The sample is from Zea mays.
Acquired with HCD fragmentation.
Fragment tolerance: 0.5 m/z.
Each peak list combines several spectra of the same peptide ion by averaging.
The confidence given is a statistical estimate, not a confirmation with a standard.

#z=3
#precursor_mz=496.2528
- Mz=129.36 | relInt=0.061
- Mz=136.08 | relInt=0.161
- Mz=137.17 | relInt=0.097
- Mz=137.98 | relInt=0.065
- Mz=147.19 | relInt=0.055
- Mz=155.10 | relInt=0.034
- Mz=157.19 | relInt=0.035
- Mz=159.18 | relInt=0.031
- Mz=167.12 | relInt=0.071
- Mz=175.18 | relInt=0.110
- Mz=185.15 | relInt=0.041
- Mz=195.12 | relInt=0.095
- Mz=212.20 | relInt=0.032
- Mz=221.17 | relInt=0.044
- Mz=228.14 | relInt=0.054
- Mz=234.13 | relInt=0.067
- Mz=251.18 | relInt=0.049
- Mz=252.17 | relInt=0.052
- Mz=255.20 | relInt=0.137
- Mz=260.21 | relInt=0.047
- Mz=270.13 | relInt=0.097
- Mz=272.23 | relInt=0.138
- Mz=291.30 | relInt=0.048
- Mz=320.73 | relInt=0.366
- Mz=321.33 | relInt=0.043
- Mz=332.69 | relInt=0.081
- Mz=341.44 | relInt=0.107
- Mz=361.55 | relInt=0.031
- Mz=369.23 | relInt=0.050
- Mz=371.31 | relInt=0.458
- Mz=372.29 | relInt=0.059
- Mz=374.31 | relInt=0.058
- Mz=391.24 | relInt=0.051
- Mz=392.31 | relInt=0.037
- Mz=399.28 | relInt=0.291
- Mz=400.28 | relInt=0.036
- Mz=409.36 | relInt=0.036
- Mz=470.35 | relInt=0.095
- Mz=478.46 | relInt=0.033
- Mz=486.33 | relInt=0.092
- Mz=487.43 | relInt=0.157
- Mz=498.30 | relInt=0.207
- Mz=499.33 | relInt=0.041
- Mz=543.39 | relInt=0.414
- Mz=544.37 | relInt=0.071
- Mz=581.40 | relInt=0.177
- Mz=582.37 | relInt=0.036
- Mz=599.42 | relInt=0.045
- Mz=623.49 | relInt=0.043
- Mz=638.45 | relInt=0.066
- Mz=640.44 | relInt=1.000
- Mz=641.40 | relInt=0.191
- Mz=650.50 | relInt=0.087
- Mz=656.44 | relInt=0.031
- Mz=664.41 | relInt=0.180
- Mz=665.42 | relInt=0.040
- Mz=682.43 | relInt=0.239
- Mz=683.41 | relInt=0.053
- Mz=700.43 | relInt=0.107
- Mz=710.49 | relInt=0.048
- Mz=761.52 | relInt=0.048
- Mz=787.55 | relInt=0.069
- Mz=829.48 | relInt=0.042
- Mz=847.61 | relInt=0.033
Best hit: HGGFVTTFPGDVPR 99%
Bonds covered: 11 of 13
What each peak is: 157.19 y1-H2O, 167.12 a2, 175.18 y1, 195.12 b2, 234.13 b3-H2O, 252.17 b3, 255.20 y2-NH3, 272.23 y2, 320.73 y6++, 371.31 y3, 372.29 y3 isotope, 399.28 b4, 400.28 b4 isotope, 470.35 a5, 486.33 y4, 498.30 b5, 499.33 b5 isotope, 543.39 y5, 544.37 y5 isotope, 581.40 b6-H2O, 582.37 b6-H2O isotope, 640.44 y6, 641.40 y6 isotope, 682.43 b7-H2O, 683.41 b7-H2O isotope, 700.43 b7, 787.55 y7, 829.48 b8-H2O, 847.61 b8